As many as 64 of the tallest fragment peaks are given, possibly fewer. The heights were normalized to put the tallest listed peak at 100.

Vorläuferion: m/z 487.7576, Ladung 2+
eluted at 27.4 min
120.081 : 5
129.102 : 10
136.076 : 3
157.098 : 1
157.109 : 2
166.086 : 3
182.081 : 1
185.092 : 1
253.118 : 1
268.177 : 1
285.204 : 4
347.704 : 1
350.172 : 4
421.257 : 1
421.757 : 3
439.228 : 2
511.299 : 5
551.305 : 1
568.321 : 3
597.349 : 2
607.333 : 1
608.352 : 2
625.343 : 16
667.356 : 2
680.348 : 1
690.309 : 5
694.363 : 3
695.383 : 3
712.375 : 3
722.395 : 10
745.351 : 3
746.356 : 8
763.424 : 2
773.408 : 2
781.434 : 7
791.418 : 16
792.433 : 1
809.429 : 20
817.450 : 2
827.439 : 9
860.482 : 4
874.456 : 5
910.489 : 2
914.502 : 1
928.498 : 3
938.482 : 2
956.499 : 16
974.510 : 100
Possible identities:
* RKPEGGPSF, very strong
Modifications: none
Molecular formula: C43H67N13O13
Theoretical neutral mass: 973.4981 Da
Error: +2.6 ppm
Bond coverage: 6 of 8
Protein match: Zinc finger protein 445 (ZNF445, P59923)
Residues: 735-743
Protein's organism: Homo sapiens
Measured neutral mass: 973.501 Da
Peak assignments: y1+ at 166.09, y2+ at 253.12, y3+ at 350.17, y7+ at 690.31, b2+ at 285.20, b4+ at 511.30, b5+ at 568.32, b6+ at 625.34, b7+ at 722.40, b8+ at 809.43, b2-NH3+ at 268.18, b6-H2O+ at 607.33, b8-H2O+ at 791.42, a6+ at 597.35, a8+ at 781.43, prec+ at 974.51, Imm-F at 120.08

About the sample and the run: Origin (species): Homo sapiens. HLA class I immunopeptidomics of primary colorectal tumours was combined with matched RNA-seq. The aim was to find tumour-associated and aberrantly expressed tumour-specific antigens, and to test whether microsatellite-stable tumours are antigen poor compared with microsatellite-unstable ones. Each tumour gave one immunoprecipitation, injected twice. Frozen tumour tissue was homogenised and lysed in CHAPS. MHC I complexes were immunoprecipitated with W6/32, eluted with acid and peptides desalted on C18 stage tips. Runs used a nanoLC Aurora 25 cm C18 column with a 106 min gradient on an Orbitrap Ascend in DDA mode. Experimental condition: material: primary tumor tissue (colon); clinical group: colorectal adenocarcinoma; extract: HLA class I peptides (W6/32 immunoprecipitation). There was no protease digestion in this experiment. Instrument of acquisition: Orbitrap Ascend.